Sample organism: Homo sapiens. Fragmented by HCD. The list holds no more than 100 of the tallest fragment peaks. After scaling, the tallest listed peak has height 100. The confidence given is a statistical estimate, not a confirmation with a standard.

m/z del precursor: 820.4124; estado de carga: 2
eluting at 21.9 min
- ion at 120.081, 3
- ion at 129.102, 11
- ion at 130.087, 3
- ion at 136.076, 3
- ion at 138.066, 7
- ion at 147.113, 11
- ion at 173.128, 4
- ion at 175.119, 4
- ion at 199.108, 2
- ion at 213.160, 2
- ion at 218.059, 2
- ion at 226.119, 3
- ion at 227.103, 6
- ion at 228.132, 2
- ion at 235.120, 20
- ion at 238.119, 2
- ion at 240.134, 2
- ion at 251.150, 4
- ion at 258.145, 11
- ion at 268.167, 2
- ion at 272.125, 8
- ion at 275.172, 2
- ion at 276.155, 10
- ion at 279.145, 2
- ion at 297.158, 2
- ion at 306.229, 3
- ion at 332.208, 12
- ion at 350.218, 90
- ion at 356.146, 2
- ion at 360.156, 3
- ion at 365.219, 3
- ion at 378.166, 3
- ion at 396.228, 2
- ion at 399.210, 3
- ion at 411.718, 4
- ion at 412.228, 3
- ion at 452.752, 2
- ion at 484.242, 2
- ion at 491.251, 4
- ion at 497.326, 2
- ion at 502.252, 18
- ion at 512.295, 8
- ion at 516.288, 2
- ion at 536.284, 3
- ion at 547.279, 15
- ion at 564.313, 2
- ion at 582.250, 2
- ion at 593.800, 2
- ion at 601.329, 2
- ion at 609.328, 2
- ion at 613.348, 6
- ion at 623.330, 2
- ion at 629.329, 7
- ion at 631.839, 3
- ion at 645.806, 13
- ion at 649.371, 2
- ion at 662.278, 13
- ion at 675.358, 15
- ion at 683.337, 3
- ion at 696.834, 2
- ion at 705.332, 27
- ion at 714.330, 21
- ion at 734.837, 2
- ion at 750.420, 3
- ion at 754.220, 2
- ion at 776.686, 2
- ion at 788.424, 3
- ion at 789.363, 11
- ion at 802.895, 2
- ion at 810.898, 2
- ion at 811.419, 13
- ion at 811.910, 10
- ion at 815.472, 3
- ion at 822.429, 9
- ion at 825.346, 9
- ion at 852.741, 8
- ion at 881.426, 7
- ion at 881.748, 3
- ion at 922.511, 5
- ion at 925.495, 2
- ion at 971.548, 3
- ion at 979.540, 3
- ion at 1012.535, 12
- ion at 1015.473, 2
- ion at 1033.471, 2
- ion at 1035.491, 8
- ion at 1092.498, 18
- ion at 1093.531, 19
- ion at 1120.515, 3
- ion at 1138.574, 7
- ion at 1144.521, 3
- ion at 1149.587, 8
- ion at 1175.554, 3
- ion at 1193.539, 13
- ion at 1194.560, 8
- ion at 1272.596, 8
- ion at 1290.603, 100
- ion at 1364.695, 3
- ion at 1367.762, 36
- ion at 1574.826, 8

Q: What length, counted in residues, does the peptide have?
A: Number of residues: 14.

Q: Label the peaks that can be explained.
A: 147.11 -> y1; 276.16 -> y2; 502.25 -> y4; 662.28 -> y5; 825.35 -> y6; 1035.49 -> y8; 1092.50 -> y9; 1193.54 -> y10; 1290.60 -> y11; 645.81 -> y11++; 714.33 -> y12++; 213.16 -> b2; 350.22 -> b3; 815.47 -> b8; 1138.57 -> b10; 129.10 -> y1-H2O; 130.09 -> y1-NH3; 258.15 -> y2-H2O; 484.24 -> y4-H2O; 1175.55 -> y10-H2O; 1272.60 -> y11-H2O; 705.33 -> y12-H2O++; 332.21 -> b3-H2O; 811.91 -> parent-NH3++; 199.11 -> PT internal; 227.10 -> PE internal; 235.12 -> HP internal; 251.15 -> LH internal; 268.17 -> GPL internal; 356.15 -> PEE internal; 629.33 -> PTGPLY internal; 136.08 -> immonium Y

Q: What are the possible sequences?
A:
  VLHPTGPLYC[+57.0215]PEEK (99%)

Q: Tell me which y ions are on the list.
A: y1, y2, y4, y5, y6, y8, y9, y10, y11 and y12.

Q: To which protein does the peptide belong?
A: Mitochondrial Rho GTPase 1 (RHOT1, Q8IXI2), residues 166 to 179.

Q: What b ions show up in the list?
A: b2, b3, b8 and b10.

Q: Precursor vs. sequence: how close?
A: Computed m/z 820.4111, giving +1.6 ppm error.